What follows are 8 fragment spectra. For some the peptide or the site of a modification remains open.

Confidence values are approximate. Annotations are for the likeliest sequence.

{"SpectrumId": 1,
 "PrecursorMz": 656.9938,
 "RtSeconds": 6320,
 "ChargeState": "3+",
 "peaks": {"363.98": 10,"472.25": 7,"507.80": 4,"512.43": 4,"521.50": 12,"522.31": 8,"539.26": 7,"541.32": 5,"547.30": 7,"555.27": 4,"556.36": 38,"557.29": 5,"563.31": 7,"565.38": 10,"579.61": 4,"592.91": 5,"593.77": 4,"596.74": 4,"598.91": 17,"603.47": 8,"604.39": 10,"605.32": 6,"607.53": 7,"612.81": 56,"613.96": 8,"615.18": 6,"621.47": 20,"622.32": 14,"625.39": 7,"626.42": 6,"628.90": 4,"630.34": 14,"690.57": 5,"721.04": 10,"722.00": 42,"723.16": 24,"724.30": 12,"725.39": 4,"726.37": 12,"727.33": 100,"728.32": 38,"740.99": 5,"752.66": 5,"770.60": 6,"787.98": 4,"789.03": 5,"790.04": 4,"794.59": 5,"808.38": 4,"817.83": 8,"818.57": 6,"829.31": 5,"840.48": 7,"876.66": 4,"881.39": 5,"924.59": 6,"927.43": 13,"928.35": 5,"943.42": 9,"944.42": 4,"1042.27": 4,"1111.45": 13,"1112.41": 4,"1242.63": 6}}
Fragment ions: b9(2+) at 472.25 | b5 at 556.36 | b5 isotope at 557.29 | b11(2+) at 565.38 | b12-18(2+) at 612.81 | y5 at 630.34 | y6 or b14(2+) at 727.33 | b7 at 829.31 | y7 at 840.48 | y8 at 927.43 | y8 isotope at 928.35 | b9 at 943.42 | b9 isotope at 944.42 | b11-18 at 1111.45 | b11-18 isotope at 1112.41 | b12 at 1242.63
Peptide: HTAM[Oxidation]VSWGGVSIPNSPFR[Label:13C(6)15N(4)]
Confidence: fairly confident

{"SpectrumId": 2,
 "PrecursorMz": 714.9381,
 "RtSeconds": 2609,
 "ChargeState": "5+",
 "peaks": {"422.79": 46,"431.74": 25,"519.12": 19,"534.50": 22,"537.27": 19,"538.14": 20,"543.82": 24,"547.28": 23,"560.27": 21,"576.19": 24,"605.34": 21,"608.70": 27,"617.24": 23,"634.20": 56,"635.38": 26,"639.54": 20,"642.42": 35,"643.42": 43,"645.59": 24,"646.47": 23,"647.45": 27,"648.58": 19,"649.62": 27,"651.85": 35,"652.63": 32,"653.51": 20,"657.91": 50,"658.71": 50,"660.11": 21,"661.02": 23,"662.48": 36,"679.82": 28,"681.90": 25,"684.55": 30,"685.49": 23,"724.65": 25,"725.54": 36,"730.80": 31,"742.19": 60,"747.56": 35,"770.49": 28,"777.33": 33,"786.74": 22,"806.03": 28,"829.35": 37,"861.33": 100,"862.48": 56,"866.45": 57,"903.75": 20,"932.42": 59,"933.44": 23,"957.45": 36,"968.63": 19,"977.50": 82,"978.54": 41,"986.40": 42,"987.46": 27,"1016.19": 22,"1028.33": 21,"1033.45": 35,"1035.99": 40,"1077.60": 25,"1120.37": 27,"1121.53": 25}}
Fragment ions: y4 at 519.12 | y5-17 at 617.24 | y5 at 634.20 | y5 isotope at 635.38 | b5 at 660.11 | y20(3+) at 684.55 | b20(3+) at 730.80 | y6 at 747.56 | b14(2+) at 829.35 | y7 at 861.33 | y7 isotope at 862.48 | y8 at 932.42 | y8 isotope at 933.44 | y19(2+) at 957.45 | y9 at 1033.45 | y10 at 1120.37
Peptide: EQHQHSDLDSNQTHSSGTVTSSSSTANIDDLK[Label:13C(6)15N(2)]K[Label:13C(6)15N(2)]
Confidence: confident

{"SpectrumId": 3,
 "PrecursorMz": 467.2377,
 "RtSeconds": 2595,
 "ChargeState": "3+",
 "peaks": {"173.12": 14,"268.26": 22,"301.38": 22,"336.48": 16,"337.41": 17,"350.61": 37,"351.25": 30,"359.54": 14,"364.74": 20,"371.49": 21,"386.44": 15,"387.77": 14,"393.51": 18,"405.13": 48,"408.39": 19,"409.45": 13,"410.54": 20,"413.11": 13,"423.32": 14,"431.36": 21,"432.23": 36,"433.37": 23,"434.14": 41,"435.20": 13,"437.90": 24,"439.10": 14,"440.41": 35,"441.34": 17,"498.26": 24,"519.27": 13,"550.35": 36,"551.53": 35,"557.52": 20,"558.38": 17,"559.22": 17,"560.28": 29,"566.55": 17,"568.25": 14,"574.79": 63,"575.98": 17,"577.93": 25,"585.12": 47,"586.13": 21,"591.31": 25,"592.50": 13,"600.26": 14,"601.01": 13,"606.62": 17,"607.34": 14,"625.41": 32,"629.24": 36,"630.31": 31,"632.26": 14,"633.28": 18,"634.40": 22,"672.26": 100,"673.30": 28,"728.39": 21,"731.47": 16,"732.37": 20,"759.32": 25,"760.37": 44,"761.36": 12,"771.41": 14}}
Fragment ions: y2 at 268.26 | b6(2+) at 364.74 | y7(2+) at 386.44 | b7(2+) at 408.39 | y4 at 498.26 | y5-17 at 568.25 | y5 at 585.12 | y5 isotope at 586.13 | b5 at 629.24 | y6 at 672.26 | y6 isotope at 673.30 | b6 at 728.39 | y7 at 771.41
Peptide: TNHIYVSSDDIK[Label:13C(6)15N(2)]
Confidence: confident

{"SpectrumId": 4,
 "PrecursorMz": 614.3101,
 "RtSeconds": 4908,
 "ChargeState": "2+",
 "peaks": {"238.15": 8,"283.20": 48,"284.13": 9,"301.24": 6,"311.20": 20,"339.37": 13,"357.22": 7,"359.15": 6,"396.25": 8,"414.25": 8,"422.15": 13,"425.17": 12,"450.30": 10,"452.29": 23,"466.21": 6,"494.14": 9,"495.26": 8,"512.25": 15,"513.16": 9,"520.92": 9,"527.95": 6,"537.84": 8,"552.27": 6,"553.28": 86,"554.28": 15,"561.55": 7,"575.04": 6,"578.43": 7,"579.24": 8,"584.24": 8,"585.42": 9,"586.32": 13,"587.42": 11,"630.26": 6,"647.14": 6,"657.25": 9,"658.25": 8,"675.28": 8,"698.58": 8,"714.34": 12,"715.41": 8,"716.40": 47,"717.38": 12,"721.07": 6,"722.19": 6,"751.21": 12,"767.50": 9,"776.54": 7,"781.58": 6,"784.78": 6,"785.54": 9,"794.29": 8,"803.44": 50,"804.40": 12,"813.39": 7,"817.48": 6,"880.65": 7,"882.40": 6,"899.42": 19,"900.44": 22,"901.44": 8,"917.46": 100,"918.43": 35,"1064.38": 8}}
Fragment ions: y2 at 238.15 | a2 at 283.20 | b2 at 311.20 | b3 at 425.17 | y4 at 452.29 | b4-18 at 494.14 | b4 at 512.25 | y5 at 553.28 | y5 isotope at 554.28 | b5-18 at 657.25 | b5 at 675.28 | y6 at 716.40 | y6 isotope at 717.38 | y7 at 803.44 | y7 isotope at 804.40 | y8-18 at 899.42 | y8-17 at 900.44 | y8-17 isotope at 901.44 | y8 at 917.46 | y8 isotope at 918.43
Peptide: YFNSYTLTGR[Label:13C(6)]
Confidence: confident

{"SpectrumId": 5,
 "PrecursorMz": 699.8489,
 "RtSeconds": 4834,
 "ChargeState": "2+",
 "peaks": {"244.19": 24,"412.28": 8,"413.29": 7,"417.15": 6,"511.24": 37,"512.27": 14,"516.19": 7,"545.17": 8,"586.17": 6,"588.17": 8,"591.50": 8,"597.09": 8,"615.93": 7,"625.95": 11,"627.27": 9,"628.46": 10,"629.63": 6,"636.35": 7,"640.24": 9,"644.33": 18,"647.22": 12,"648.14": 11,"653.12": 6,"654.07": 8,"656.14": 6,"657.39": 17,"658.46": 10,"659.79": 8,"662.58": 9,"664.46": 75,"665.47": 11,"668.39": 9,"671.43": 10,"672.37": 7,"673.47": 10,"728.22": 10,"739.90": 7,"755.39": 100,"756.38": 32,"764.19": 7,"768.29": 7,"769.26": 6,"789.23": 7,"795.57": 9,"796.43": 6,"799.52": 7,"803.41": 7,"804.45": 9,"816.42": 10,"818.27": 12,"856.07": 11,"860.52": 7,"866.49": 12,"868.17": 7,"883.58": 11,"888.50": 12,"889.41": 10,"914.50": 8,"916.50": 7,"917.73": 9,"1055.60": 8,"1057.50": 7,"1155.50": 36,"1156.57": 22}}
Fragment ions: y2 at 244.19 | y5 at 511.24 | y5 isotope at 512.27 | b4 at 516.19 | b5-17 at 627.27 | b5 at 644.33 | y7 at 755.39 | y7 isotope at 756.38 | a7 at 860.52 | y8-17 at 866.49 | y8 at 883.58 | b7 at 888.50 | y9 at 1055.60 | b10 at 1155.50 | b10 isotope at 1156.57
Peptide: VDED[Carbamidomethyl]QPFPAVPK
Confidence: tentative
Not ruled out: VD[Carbamidomethyl]EDQPFPAVPK - doubtful; VDE[Carbamidomethyl]DQPFPAVPK - doubtful
Same sequence; the site is what is uncertain.

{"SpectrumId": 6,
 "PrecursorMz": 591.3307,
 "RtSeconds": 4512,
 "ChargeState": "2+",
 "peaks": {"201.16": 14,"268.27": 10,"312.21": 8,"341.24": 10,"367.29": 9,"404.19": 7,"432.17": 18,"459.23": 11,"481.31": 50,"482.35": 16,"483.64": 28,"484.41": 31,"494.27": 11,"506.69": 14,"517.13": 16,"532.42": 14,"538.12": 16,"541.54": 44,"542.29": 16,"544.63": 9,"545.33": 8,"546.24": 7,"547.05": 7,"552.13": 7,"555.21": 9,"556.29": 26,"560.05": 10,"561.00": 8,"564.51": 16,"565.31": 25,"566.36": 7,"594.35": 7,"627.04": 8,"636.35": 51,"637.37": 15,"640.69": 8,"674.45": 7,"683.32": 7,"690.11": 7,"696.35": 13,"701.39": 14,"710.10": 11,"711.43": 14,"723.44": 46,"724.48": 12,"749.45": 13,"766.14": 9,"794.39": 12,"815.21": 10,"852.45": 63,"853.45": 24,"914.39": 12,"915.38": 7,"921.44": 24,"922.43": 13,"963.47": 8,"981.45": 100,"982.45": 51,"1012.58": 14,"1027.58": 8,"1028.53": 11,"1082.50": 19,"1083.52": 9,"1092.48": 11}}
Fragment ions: b2 at 201.16 | y2 at 268.27 | b3-18 at 312.21 | y3 at 367.29 | b4 at 459.23 | y4 at 481.31 | y4 isotope at 482.35 | y9(2+) at 541.54 | y5 at 594.35 | b6-18 at 683.32 | b6 at 701.39 | y6 at 723.44 | y6 isotope at 724.48 | b7 at 815.21 | y7 at 852.45 | y7 isotope at 853.45 | b8 at 914.39 | b8 isotope at 915.38 | y8-18 at 963.47 | y8 at 981.45 | y8 isotope at 982.45 | b9 at 1027.58 | y9 at 1082.50 | y9 isotope at 1083.52
Peptide: VTEEEINVLK[Label:13C(6)15N(2)]
Confidence: confident

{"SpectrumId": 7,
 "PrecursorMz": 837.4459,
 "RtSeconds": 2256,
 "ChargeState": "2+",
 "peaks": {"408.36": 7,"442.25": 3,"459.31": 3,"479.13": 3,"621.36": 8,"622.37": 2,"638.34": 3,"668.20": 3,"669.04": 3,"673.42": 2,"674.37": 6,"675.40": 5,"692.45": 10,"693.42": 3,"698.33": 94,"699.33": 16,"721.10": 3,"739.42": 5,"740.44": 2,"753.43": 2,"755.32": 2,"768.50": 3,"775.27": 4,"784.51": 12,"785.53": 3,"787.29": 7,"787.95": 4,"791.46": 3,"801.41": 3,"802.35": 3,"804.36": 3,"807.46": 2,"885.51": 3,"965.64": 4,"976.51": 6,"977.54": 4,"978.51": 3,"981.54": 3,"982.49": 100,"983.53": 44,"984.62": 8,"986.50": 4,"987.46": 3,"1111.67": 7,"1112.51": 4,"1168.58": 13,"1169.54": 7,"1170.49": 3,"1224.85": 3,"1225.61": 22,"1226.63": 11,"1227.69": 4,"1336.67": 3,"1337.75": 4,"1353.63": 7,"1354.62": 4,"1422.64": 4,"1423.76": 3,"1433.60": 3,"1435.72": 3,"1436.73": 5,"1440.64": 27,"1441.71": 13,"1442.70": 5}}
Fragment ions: y4 at 408.36 | y6 at 621.36 | y6 isotope at 622.37 | b7-18 at 674.37 | b7 at 692.45 | b7 isotope at 693.42 | y7 at 784.51 | y7 isotope at 785.53 | y8 at 885.51 | y9 at 982.49 | y9 isotope at 983.53 | y10 at 1111.67 | y10 isotope at 1112.51 | y11 at 1168.58 | y11 isotope at 1169.54 | y12 at 1225.61 | y12 isotope at 1226.63 | y13-17 at 1336.67 | b13 at 1337.75 | y13 at 1353.63 | y13 isotope at 1354.62 | y14-18 at 1422.64 | b14 at 1436.73 | y14 at 1440.64 | y14 isotope at 1441.71
Peptide: TK[Label:2H(4)]SQGGEPTYNVAVGR[Label:13C(6)]
Confidence: confident

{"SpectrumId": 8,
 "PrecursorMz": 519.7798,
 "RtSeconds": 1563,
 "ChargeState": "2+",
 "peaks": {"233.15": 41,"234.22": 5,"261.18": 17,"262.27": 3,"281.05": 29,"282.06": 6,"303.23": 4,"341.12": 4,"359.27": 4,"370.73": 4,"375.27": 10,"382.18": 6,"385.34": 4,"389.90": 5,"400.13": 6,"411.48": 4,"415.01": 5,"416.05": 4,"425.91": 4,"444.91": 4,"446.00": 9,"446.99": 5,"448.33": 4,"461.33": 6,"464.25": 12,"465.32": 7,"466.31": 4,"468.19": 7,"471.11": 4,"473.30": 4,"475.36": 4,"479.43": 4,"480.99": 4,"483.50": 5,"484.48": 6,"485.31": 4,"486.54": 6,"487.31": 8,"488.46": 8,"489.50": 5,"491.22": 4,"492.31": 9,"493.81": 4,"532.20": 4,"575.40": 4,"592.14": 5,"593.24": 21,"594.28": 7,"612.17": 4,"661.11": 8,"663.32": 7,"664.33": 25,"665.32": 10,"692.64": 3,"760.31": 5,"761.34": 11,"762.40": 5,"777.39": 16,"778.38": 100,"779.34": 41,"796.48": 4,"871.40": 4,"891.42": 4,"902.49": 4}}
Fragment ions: a2 at 233.15 | b2 at 261.18 | b3 at 375.27 | y4 at 464.25 | y5 at 593.24 | y5 isotope at 594.28 | y6 at 664.33 | y6 isotope at 665.32 | b7 at 760.31 | y7-17 at 761.34 | y7-17 isotope at 762.40 | y7 at 778.38 | y7 isotope at 779.34 | b8-17 at 871.40 | y8 at 891.42
Peptide: FLNAENAQK[Label:2H(4)]
Confidence: confident

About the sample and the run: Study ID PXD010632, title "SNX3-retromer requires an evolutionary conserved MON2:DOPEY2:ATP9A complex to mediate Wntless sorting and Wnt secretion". The sample was taken from Homo sapiens. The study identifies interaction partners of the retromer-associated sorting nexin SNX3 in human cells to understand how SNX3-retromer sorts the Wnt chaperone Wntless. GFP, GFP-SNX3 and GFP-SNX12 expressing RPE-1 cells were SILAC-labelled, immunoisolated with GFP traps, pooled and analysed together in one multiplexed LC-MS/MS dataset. The protease used was trypsin. The peptide ions were fragmented by CID; the mass spectrometer was LTQ Orbitrap Velos. Low-resolution MS/MS; allow 0.5 m/z on fragment masses.